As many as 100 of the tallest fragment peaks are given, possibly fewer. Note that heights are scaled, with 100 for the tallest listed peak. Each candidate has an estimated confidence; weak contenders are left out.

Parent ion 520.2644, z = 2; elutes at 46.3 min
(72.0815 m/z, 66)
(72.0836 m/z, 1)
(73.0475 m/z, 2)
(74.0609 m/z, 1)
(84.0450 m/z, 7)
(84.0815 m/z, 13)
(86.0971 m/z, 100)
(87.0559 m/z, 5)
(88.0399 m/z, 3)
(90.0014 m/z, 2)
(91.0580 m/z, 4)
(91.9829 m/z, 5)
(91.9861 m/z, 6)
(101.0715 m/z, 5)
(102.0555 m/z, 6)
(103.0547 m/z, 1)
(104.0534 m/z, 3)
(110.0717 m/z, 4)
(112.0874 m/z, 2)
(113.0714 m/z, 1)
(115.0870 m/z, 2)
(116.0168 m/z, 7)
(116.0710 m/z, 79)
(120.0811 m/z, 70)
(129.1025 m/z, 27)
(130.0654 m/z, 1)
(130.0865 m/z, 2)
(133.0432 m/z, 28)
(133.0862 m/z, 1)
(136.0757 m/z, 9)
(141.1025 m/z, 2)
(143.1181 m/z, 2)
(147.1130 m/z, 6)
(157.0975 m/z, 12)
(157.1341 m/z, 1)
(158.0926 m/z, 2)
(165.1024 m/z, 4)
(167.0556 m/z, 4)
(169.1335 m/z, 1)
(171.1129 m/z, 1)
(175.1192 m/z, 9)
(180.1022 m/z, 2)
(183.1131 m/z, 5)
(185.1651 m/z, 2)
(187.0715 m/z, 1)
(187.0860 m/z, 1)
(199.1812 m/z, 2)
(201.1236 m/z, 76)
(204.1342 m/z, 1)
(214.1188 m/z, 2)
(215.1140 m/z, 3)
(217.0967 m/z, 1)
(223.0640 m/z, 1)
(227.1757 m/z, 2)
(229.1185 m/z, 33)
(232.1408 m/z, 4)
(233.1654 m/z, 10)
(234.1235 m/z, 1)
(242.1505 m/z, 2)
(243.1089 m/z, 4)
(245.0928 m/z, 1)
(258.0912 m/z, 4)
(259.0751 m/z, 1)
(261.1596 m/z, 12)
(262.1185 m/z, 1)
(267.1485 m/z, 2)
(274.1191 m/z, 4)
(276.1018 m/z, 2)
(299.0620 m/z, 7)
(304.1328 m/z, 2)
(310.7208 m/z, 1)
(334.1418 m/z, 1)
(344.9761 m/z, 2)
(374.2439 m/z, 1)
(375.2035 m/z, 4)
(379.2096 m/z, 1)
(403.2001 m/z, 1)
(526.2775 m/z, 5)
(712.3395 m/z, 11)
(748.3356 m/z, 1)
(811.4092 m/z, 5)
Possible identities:
- DLVGEFFGR (98%)
PTMs: none
Theoretical neutral mass: 1038.5134 Da
Precursor error: +0.8 ppm
Intensity explained: 61%
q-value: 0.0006
Measured neutral mass: 1038.514 Da
Order not fixed by the main ion series: D1-L2, G4-E5
Explained peaks: 72.0815 [imm(V)]; 84.0450 [imm(E-H2O)]; 86.0971 [imm(L/I)]; 88.0399 [a1+]; 102.0555 [imm(E)]; 112.0874 [imm(R-NH3)]; 120.0811 [imm(F)]; 129.1025 [internal VG-CO]; 157.0975 [internal VG]; 158.0926 [y1-NH3+]; 175.1192 [y1+]; 187.0715 [internal GE]; 201.1236 [a2+]; 215.1140 [y2-NH3+]; 229.1185 [b2+]; 232.1408 [y2+]; 334.1418 [internal GEF]; 379.2096 [y3+]; 526.2775 [y4+]; 712.3395 [y6+]; 811.4092 [y7+]

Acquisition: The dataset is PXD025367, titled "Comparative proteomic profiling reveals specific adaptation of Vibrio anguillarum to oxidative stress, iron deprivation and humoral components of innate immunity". The analysed material came from Vibrio anguillarum. Proteolytic enzyme: trypsin. Acquisition: HCD on Q Exactive.